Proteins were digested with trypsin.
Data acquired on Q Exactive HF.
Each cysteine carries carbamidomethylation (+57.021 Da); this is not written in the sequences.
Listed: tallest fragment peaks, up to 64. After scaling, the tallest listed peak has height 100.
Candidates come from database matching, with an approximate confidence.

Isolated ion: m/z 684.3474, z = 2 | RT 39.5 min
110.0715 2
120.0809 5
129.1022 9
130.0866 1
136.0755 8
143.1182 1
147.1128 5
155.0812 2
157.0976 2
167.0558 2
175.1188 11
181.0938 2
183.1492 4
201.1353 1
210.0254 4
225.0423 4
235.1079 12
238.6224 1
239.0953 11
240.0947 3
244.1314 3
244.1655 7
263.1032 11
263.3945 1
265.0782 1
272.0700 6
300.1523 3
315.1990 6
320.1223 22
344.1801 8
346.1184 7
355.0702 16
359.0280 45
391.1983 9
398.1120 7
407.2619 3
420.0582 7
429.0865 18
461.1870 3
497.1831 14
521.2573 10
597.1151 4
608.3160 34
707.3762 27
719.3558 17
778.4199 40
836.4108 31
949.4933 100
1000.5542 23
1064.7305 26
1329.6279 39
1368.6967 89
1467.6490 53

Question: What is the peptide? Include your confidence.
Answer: DFGVIETYQAPK
Chance of being right: 99%
Competing matches: -

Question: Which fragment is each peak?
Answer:
- imm(F), 120.0809
- y1-H2O, 129.1022
- y1-NH3, 130.0866
- imm(Y), 136.0755
- y1, 147.1128
- a2, 235.1079
- y2, 244.1655
- b2, 263.1032
- y3, 315.1990
- b3, 320.1223
- internal IET, 344.1801
- y6, 707.3762
- y7, 836.4108
- y8, 949.4933

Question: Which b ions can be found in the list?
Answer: b2 and b3.

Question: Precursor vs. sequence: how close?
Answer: Error in ppm: +2.5 (calculated m/z 684.3457).